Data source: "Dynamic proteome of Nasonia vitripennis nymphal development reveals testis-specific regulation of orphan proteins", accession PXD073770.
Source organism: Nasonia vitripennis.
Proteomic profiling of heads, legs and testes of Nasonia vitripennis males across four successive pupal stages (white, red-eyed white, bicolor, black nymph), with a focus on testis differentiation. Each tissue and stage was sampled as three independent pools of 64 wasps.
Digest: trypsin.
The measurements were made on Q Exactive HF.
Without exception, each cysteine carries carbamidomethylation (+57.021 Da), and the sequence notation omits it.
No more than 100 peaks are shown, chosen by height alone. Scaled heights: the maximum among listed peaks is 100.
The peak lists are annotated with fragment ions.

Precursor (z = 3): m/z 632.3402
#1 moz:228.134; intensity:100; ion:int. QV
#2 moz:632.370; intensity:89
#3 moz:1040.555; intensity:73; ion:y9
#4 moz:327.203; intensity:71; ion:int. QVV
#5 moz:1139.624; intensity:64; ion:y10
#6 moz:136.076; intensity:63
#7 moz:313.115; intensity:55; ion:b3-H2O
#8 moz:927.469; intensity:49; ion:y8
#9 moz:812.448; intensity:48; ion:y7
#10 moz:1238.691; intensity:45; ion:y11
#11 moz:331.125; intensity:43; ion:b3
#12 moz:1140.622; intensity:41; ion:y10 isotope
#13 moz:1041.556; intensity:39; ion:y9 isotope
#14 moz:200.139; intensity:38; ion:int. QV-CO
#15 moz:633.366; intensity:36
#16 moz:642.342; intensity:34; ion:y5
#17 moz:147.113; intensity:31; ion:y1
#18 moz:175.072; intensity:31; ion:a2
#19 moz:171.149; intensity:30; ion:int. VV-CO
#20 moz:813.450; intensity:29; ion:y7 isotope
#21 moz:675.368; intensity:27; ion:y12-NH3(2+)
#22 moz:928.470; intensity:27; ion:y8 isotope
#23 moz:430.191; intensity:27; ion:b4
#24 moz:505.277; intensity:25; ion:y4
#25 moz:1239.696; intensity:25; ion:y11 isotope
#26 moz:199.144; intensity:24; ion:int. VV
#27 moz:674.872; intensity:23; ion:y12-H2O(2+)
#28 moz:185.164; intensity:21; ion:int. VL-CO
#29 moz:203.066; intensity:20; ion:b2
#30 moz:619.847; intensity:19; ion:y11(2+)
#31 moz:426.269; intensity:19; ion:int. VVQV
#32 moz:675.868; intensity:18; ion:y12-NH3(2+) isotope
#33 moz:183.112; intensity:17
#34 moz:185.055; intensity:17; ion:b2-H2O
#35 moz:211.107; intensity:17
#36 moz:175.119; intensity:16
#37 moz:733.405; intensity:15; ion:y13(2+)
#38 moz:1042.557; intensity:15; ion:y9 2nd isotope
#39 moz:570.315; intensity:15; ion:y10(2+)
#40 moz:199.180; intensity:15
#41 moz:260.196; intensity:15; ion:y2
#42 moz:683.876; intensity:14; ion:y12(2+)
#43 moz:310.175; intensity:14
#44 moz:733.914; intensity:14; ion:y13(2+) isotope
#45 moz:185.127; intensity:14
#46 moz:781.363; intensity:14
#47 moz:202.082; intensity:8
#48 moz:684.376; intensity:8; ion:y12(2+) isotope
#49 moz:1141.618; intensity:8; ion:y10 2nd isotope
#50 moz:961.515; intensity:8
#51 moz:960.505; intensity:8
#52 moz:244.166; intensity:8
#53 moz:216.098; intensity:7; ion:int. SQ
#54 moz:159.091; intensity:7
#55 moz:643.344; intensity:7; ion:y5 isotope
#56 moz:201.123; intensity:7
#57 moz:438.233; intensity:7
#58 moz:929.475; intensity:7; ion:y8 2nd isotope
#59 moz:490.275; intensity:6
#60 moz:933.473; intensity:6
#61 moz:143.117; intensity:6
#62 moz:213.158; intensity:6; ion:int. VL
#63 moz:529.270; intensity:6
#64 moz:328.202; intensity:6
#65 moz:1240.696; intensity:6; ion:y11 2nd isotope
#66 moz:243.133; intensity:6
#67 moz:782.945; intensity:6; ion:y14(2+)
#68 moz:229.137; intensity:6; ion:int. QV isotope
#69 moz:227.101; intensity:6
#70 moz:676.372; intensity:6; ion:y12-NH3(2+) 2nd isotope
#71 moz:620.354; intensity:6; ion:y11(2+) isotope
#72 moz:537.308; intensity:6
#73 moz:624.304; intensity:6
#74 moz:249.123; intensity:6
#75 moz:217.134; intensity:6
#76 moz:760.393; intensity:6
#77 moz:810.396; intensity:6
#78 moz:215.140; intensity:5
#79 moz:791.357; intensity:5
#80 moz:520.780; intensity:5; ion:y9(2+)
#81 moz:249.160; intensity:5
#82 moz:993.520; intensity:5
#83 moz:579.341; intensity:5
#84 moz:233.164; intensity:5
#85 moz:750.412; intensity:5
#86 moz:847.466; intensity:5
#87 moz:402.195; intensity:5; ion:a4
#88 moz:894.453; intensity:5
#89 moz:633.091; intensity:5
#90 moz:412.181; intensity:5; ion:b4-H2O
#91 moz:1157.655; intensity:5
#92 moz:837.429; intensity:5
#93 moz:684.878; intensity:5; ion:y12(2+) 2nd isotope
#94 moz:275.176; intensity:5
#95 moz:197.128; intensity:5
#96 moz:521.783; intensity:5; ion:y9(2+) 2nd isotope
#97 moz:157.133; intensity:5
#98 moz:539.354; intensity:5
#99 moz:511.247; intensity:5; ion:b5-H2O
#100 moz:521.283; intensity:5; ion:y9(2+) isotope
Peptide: DSQVVQVVLDGIHNMLK
Confidence: 99%
Modifications: none | Formula: C82H139N23O26S | Share of listed intensity explained: 72% | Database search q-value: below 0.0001 | Residues the ladder does not order: D1-S2, G11-I12, N14-M15